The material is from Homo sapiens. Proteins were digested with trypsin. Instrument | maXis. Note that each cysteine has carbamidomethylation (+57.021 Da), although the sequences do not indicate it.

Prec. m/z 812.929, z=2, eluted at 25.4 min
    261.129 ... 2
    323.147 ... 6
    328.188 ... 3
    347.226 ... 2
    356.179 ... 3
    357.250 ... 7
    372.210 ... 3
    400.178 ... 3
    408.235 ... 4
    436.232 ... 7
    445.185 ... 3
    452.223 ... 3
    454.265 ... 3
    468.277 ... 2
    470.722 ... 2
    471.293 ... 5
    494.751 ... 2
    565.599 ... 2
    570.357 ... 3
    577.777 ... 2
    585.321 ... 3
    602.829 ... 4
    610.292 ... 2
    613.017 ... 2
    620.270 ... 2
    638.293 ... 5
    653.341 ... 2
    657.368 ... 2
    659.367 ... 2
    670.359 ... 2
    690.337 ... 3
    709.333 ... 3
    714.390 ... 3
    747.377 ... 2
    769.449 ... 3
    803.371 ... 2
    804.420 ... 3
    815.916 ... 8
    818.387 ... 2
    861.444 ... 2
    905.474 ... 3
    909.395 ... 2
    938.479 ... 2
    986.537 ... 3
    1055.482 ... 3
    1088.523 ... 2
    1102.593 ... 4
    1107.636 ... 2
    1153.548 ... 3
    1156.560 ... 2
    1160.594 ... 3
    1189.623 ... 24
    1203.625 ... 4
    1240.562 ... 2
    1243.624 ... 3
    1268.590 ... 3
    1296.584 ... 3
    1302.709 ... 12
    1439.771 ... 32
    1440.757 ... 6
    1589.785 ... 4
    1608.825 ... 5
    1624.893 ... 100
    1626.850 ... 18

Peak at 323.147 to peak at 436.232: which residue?
The gap equals 113.085 and corresponds to leucine or isoleucine (L/I), which has a residue mass of 113.084.

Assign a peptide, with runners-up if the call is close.
GQHLSDAFAQVNPLK (prob. 99%)

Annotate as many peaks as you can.
y3+ 357.250 | y4+ 471.293 | y5+ 570.357 | y7+ 769.449 | y10+ 1102.593 | y11+ 1189.623 | y12+ 1302.709 | y13+ 1439.771 | b3+ 323.147 | b4+ 436.232 | b6+ 638.293 | b7+ 709.333 | b10+ 1055.482 | b11++ 577.777 | b12+ 1268.590 | y4-NH3+ 454.265 | b6-H2O+ 620.270 | a4+ 408.235 | a6+ 610.292 | prec-NH3++ 804.420